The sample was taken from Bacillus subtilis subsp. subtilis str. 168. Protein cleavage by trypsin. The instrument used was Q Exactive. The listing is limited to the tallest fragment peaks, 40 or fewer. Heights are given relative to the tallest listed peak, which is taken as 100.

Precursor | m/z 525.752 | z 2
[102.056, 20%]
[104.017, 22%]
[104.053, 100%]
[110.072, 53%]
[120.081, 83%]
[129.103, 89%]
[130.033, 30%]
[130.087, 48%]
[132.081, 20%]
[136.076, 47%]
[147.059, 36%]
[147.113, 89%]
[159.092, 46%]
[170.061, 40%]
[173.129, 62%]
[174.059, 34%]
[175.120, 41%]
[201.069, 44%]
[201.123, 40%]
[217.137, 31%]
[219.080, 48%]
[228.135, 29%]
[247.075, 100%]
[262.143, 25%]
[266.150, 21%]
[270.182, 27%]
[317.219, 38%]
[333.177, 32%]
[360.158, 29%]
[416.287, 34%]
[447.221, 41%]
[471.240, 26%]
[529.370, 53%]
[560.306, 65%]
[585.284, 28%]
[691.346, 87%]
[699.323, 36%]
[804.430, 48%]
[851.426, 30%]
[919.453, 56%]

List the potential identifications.
#1 MDIMLNGEK [0.99]

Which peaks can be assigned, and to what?
102.056 imm E | 104.053 imm M | 129.103 y1-H2O | 130.087 y1-NH3 | 147.113 y1 | 219.080 a2 | 228.135 internal LN | 247.075 b2 | 333.177 y3 | 360.158 b3 | 447.221 y4 | 560.306 y5 | 691.346 y6 | 804.430 y7 | 919.453 y8

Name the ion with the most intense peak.
Peak m/z 247.075 -> b2: the first 2 residues (MD), charge 1+.

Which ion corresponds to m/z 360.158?
m/z 360.158 represents b3, namely the first 3 residues (MDI), charge 1+.